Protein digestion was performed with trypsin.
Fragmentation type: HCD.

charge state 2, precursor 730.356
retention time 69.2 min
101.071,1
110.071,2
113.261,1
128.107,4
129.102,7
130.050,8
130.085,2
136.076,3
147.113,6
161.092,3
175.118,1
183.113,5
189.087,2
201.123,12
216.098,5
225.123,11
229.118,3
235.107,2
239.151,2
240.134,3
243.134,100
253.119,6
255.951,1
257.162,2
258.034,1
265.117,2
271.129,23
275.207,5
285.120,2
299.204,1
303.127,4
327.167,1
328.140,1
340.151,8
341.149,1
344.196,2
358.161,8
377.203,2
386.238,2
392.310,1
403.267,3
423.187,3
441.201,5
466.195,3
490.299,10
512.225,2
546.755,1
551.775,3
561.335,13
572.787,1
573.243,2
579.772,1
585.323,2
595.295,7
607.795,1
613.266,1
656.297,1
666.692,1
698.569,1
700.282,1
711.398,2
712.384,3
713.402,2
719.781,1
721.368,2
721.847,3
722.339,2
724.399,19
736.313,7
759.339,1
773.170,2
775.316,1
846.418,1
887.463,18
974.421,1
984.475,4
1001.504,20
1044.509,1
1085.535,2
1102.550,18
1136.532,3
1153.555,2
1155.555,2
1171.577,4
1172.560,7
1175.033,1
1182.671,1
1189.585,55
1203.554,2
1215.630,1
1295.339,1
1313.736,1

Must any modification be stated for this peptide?
Yes. Modification entry: acetylation on the N-terminus.

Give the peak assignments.
101.071: imm. Q, 129.102: y1-H2O, 130.050: a1, 130.085: y1-NH3, 136.076: imm. Y, 147.113: y1, 161.092: internal-ST-CO, 183.113: internal-IS-H2O, 189.087: internal-ST, 201.123: internal-IS, 216.098: internal-TN, 235.107: internal-YA, 243.134: a2, 253.119: b2-H2O, 257.162: internal-QK, 271.129: b2, 275.207: y2, 285.120: internal-STN-H2O, 303.127: internal-STN, 340.151: b3-H2O, 358.161: b3, 386.238: y3-NH3, 403.267: y3, 441.201: b4-H2O, 466.195: internal-STNY, 490.299: y4, 551.775: y9(2+), 561.335: y5, 595.295: y10(2+), 721.847: prec-NH3(2+), 724.399: y6, 736.313: b6, 887.463: y7, 984.475: y8-NH3, 1001.504: y8, 1085.535: y9-NH3, 1102.550: y9, 1171.577: y10-H2O, 1172.560: y10-NH3, 1189.585: y10

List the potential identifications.
(ac)-DISTNYYASQKK - confident

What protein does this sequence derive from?
Endoplasmin (HSP90B1, P14625), residues 672 to 683.

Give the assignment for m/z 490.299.
For m/z 490.299, the assignment is y4: the last 4 residues (SQKK), charge 1+.

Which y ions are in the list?
y1, y2, y3, y4, y5, y6, y7, y8, y9 and y10.